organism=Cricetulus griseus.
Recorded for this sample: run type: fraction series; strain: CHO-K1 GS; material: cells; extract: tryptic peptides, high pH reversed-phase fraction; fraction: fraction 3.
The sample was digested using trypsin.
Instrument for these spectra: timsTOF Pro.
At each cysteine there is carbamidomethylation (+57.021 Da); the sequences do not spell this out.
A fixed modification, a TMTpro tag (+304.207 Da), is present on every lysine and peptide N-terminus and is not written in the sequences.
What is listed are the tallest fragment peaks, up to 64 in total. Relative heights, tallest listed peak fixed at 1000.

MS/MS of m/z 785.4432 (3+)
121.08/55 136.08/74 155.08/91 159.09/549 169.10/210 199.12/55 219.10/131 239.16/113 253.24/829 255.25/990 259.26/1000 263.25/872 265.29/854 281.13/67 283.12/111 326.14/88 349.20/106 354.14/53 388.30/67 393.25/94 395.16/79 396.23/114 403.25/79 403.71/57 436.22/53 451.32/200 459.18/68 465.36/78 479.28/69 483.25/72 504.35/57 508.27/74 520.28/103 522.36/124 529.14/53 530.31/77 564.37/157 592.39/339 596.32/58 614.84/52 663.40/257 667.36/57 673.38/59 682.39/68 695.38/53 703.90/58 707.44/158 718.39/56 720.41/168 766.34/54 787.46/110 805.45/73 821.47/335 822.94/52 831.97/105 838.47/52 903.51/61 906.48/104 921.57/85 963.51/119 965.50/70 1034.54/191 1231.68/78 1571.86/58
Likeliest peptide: SSLAGADGALTWVNNAAK, highly likely
Theoretical neutral mass: 2353.2887 Da
Precursor error: +8.1 ppm
Matched intensity: 23%
Bonds covered: 10 of 17
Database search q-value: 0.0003
Source protein: DNA topoisomerase 2 (Top2b, A0A098KXG8)
Position in protein: 4-21
Taxon: Cricetulus griseus
Precursor neutral mass: 2353.308 Da
Ion assignments: 159.09 is immonium W, 821.47 is y5, 663.40 is b4, 451.32 is y1, 1034.54 is b9, 720.41 is b5, 707.44 is y4, 564.37 is a3, 522.36 is y2, 963.51 is b8, 906.48 is b7, 479.28 is b2, 903.51 is y6-NH3